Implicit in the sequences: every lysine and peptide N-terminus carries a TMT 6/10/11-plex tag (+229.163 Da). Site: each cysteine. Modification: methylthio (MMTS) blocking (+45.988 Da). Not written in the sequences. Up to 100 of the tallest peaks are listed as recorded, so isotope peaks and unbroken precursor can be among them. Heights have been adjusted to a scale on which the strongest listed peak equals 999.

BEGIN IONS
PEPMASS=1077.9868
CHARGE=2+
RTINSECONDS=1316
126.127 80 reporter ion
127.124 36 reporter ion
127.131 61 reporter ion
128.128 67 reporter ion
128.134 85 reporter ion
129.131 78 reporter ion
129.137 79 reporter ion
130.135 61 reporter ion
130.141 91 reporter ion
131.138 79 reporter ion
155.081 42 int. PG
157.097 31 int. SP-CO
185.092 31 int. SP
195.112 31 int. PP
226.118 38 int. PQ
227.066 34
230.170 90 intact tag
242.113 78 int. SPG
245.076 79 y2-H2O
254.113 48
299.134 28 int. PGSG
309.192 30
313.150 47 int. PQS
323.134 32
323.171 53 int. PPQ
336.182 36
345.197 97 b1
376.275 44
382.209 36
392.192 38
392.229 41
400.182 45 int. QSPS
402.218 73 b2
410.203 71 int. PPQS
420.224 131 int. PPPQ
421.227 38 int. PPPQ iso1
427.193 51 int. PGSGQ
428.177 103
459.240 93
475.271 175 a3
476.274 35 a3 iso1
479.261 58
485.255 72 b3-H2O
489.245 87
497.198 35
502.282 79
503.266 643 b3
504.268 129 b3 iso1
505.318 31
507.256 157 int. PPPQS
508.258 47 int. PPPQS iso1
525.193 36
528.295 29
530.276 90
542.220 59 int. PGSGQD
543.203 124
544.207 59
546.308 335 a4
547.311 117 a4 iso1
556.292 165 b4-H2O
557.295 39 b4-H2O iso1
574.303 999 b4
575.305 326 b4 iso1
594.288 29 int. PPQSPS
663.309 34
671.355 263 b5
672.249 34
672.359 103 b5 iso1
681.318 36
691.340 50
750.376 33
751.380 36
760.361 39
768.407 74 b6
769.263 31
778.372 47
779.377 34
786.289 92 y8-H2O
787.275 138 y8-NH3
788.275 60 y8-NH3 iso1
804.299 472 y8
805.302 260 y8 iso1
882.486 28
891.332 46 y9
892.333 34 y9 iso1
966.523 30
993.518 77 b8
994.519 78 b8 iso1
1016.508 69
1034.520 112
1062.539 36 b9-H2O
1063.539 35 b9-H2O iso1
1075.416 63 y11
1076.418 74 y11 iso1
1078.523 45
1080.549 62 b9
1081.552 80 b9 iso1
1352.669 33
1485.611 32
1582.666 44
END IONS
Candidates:
1) DGTAPPPQSPSSPGSGQDED | 0.99
Molecular formula: C85[13C]4H136N23[15N]O38
Calculated monoisotopic mass: 2153.9552 Da
Mass error: +1.8 ppm
Explained intensity: 79%
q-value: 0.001
Taxon: Mus musculus
Neutral mass: 2153.959 Da
Peptide ends: one end was not made by the enzyme
Stretches of unproven order: P7-Q8, P10-S11, P13-D20

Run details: Sample origin: Mus musculus. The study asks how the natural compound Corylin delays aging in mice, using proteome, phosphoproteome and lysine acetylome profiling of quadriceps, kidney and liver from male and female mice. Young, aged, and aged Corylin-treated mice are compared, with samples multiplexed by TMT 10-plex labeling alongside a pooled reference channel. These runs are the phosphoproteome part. Sample conditions: strain: C57BL/6J; material: quadriceps muscle; extract: TiO2 phosphopeptide enrichment (acetyl-lysine flow-through); sex: male; mixed groups: young, aged, aged + Corylin, pooled reference. Proteolysis: trypsin. Acquired on Orbitrap Fusion Lumos.